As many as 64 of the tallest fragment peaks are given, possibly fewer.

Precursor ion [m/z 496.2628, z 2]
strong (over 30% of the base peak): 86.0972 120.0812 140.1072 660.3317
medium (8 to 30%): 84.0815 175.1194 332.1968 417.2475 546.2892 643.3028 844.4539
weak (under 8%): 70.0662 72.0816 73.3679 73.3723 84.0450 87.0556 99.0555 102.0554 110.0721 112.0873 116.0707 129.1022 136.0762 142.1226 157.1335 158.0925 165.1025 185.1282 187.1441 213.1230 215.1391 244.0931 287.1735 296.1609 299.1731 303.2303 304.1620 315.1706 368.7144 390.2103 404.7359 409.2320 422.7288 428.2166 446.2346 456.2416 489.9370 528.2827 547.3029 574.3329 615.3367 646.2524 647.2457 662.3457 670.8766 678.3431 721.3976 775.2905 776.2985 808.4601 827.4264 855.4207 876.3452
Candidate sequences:
  FK[Propionyl]NELER	90%
PTMs: propionylation on K2 | Formula: C44H70N12O14 | Precursor mass error: -2.4 ppm | Share of listed intensity explained: 58% | Cleavages seen: 6 of 6 | Neutral mass: 990.511 Da | Order not fixed by the main ion series: none
Annotated peaks: y1 = 175.1194 | y2 = 304.1620 | y3 = 417.2475 | y4 = 546.2892 | y5 = 660.3317 | y6 = 844.4539 | y6^2+ = 422.7288 | b2 = 332.1968 | y1-NH3 = 158.0925 | y4-H2O = 528.2827 | y5-NH3 = 643.3028 | y6-NH3 = 827.4264 | b2-NH3 = 315.1706 | internal NE = 244.0931 | internal K[Propionyl]N = 299.1731 | internal K[Propionyl]NE = 428.2166 | imm E-H2O = 84.0450 | imm L/I = 86.0972 | imm N = 87.0556 | imm E = 102.0554 | imm R-NH3 = 112.0873 | imm F = 120.0812

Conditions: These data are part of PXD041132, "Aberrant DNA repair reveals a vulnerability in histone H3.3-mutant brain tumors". The sample was obtained from Homo sapiens. Sample details: strain: U2OS; material: cells (histone gel bands from total extract). The peptides come from proteins digested with trypsin. The peptide ions were fragmented by HCD; the mass spectrometer was Q Exactive HF.